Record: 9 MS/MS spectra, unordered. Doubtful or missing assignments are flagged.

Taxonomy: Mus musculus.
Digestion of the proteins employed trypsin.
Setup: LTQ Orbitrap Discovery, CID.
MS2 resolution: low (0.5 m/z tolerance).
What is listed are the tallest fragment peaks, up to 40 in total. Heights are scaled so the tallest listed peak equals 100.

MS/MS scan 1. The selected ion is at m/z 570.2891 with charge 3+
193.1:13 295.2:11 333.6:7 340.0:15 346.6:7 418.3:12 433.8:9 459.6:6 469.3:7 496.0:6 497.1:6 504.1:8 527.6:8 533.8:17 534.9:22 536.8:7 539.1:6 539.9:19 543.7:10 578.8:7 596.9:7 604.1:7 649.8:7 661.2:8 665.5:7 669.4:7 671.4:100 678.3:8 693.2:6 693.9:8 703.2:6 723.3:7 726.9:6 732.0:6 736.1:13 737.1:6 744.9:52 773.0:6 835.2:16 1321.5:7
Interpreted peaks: y4 = 459.6; y7 +TDC(+57.02) = 835.2; y7(2+) = 418.3; y8(3+) +Y = 333.6; y10(2+) +GT = 578.8; y12(2+) +GK = 671.4; y13(2+) +F = 744.9; y13(3+) = 497.1; b11 = 1321.5; b11(2+) = 661.2; y13-H2O(2+) = 736.1; b6-H2O = 693.2; b9-H2O(2+) = 536.8; b13-H2O(2+) = 773.0; a1 = 193.1; a2 = 340.0
Proposed peptide: (+57.02)-YFGKGTYTDC(+57.02)AIKK, tentative, 40%

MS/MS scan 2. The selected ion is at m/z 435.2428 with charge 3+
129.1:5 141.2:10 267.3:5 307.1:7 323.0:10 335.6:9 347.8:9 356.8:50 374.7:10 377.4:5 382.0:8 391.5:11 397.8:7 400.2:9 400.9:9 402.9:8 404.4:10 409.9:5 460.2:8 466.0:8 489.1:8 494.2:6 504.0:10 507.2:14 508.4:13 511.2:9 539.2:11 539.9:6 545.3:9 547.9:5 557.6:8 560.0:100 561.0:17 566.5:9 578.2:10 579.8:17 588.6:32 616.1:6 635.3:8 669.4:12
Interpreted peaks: y2 +C(+57.02)K = 307.1; y4 +IS = 507.2; y5 +K = 635.3; y9(2+) = 511.2; y10(2+) +P = 560.0; b6 = 669.4; b10(2+) = 579.8; y1-H2O = 129.1
Proposed peptide: (+57.02)-KPGETVKISC(+57.02)K, tentative, 55% or KPGE(+57.02)TVKISC(+57.02)K, speculative, 5%
Same sequence; the site is what is uncertain.

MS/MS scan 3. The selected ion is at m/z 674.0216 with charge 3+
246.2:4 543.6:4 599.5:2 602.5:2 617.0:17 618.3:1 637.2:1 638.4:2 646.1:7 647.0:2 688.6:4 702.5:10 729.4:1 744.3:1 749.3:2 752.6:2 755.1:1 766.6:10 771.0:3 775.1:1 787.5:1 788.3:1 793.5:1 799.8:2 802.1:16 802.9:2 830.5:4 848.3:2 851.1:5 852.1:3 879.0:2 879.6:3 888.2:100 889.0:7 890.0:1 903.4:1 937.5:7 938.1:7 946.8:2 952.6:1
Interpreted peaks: y2 +VK = 246.2; b10(2+) = 646.1; b11(2+) +I = 702.5; b12(2+) +Q = 766.6; b13(2+) +Q = 830.5; b14(2+) +D = 888.2; b15(2+) +V = 937.5
Proposed peptide: (+57.02)-DRIRQGWTYGIQQDVK, speculative, 30%

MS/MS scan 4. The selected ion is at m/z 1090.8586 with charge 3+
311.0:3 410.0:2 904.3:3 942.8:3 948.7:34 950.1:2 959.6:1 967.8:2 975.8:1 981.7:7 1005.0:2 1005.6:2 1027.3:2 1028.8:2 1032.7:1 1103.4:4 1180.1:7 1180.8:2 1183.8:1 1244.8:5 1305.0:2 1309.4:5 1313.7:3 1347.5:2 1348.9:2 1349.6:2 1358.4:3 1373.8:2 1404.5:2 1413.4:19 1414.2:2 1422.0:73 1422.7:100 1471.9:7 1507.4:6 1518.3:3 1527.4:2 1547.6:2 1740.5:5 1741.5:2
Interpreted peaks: y8 = 904.3; y10 +AK = 1103.4; y14 = 1547.6; y22(2+) = 1180.1; y23(2+) +E = 1244.8; y24(2+) +E = 1309.4; y26(2+) +PE = 1422.7; y26(3+) = 948.7; y27(2+) +V = 1471.9; y27(3+) = 981.7; y28(2+) +A = 1507.4; b19(2+) = 1027.3; y26-H2O(2+) = 1413.4; b3-H2O = 311.0; b28-H2O(2+) = 1518.3
Proposed peptide: (+57.02)-EAAVPEEEGGTPEKEISIEDAKLEGEEEAK, tentative, 50% or E(+57.02)AAVPEEEGGTPEKEISIEDAKLEGEEEAK, speculative, 15%
Same sequence; the site is what is uncertain.

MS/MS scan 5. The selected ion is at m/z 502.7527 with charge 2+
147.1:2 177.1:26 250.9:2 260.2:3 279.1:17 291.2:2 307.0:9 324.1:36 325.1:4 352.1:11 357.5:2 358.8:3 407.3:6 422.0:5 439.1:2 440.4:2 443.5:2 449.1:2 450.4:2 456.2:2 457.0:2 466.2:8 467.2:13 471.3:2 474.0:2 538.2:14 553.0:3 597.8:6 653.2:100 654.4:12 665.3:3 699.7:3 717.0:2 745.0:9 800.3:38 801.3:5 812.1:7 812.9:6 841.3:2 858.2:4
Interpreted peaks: y2 +LK = 260.2; y3 +F = 407.3; y4 +M = 538.2; y5 +D = 653.2; y6 +F = 800.3; b2 +(+57.02)-FF = 352.1; b3 +D = 467.2; b5 +MF = 745.0; b6 +L = 858.2; a1 = 177.1; a2 = 324.1; y5 13C = 654.4; y6 13C = 801.3
Proposed peptide: (+57.02)-FFDMFLK, fair, 80%

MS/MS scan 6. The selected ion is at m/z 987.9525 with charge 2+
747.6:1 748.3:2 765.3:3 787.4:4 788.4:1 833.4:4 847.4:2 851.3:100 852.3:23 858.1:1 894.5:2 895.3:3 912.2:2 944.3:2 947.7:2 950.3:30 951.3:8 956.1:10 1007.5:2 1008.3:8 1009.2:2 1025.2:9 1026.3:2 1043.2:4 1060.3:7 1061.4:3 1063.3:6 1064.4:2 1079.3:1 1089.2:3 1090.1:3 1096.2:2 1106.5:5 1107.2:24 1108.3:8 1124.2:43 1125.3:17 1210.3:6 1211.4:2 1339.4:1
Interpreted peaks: y7 = 851.3; y8 +V = 950.3; y9 +I = 1063.3; y10 +F = 1210.3; b6 = 765.3; b7 +F = 912.2; b8 +I = 1025.2; b9 +V = 1124.2; b7-NH3 = 895.3; b8-NH3 = 1008.3; b9-NH3 = 1107.2; y7 13C = 852.3; y8 13C = 951.3; b8-NH3 13C = 1009.2; b8 13C = 1026.3; y9 13C = 1064.4; b9-NH3 13C = 1108.3; b9 13C = 1125.3; y10 13C = 1211.4
Proposed peptide: LM(+31.99)MNNEFIVPM(+15.99)TEETK, speculative, 20% or LMM(+31.99)NNEFIVPM(+15.99)TEETK, speculative, 15%
Same sequence; the site is what is uncertain.

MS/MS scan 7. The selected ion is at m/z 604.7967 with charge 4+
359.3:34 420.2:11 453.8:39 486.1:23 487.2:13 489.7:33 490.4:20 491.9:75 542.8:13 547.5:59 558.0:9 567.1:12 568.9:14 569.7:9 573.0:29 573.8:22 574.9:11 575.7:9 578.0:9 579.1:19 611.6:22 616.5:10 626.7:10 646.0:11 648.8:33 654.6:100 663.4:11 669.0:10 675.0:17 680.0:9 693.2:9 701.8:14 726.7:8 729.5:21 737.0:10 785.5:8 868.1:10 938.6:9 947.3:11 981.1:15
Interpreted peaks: y3 +PSR = 359.3; y5 +EK = 616.5; y8(2+) +YAQ = 489.7; y9(2+) +D = 547.5; y10(2+) +K = 611.6; y11(2+) +H = 680.0; y11(3+) = 453.8; y12(2+) +N = 737.0; y12(3+) = 491.9; y14(2+) +FN(+0.98) = 868.1; y16(2+) +PE = 981.1; y16(3+) = 654.6
Proposed peptide: ETPKPEFN(+0.98)NHKDYAQEKPSR, tentative, 55% or ETPKPEFNN(+0.98)HKDYAQEKPSR, speculative, 30% or ETPKPEFNNHKDYAQ(+0.98)EKPSR, speculative, 5%
Same sequence; the site is what is uncertain.

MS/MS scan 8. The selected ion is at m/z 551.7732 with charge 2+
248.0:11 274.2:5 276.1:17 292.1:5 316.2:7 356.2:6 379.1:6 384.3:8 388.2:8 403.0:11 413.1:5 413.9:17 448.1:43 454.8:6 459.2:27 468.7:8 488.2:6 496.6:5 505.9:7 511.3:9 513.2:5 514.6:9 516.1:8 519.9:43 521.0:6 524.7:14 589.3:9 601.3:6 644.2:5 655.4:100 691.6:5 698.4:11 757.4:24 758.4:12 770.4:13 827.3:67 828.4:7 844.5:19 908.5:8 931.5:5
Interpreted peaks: y2 +VR = 274.2; y3 +N = 388.2; y4 +A = 459.2; y6 +PV = 655.4; y7 +D = 770.4; y8 +G = 827.3; b2 +(+57.02)-M(+15.99)A = 276.1; b4 +GD = 448.1; b6 +PV = 644.2; a2 = 248.0; y8 13C = 828.4
Proposed peptide: (+57.02)-M(+15.99)AGDPVANVR, fair, 70%

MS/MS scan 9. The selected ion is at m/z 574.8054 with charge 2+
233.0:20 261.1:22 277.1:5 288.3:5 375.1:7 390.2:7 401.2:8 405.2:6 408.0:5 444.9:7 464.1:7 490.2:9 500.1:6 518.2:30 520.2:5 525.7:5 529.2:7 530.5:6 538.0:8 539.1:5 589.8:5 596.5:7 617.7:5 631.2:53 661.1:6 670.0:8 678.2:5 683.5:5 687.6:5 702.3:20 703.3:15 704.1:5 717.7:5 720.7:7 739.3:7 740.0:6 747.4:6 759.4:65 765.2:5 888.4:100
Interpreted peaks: y3 +ILR = 401.2; y5 +N(+0.98)D = 631.2; y6 +A = 702.3; y7 +G = 759.4; y8 +E = 888.4; b2 +IF = 261.1; b3 +E = 390.2; b5 +GA = 518.2; b5-H2O = 500.1; a2 = 233.0; a5 = 490.2
Proposed peptide: IFEGAN(+0.98)DILR, good, 95%
Molecular formula: C51H81N13O17
Matched intensity: 65%